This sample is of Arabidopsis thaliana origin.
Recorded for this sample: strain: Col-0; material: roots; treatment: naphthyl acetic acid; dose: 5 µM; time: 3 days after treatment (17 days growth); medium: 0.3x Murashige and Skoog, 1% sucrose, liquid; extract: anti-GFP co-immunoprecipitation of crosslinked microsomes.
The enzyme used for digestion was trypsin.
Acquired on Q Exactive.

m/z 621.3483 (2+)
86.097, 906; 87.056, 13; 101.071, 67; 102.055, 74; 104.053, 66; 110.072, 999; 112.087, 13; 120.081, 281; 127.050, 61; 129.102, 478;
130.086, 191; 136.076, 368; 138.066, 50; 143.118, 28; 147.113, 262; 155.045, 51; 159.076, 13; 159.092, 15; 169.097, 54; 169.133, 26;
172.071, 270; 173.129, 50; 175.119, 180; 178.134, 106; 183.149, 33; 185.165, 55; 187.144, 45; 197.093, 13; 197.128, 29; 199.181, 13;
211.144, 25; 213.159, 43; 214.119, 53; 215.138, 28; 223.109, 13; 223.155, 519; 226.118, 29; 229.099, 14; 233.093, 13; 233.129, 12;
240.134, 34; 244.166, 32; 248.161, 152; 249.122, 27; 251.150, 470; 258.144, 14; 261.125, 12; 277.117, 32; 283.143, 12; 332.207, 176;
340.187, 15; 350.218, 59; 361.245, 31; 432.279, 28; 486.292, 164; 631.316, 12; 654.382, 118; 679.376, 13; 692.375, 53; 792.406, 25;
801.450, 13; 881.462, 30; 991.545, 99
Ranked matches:
- HLVIESMALTK | high, 99%
Elemental formula: C55H96N14O16S
Theoretical neutral mass: 1240.6849 Da
Intensity explained: 67%
Precursor neutral mass: 1240.682 Da
Peak assignments: 86.097 is L/I immonium | 102.055 is E immonium | 104.053 is M immonium | 110.072 is H immonium | 129.102 is y1-H2O | 130.086 is y1-NH3 | 147.113 is y1 | 185.165 is internal LV-CO | 187.144 is internal LT-CO | 197.128 is internal LT-H2O | 213.159 is internal LV | 215.138 is internal LT | 223.155 is a2 | 248.161 is y2 | 251.150 is b2 | 332.207 is b3-H2O | 340.187 is b6++ | 350.218 is b3 | 361.245 is y3 | 432.279 is y4 | 679.376 is b6 | 792.406 is b7-H2O | 881.462 is b8 | 991.545 is y9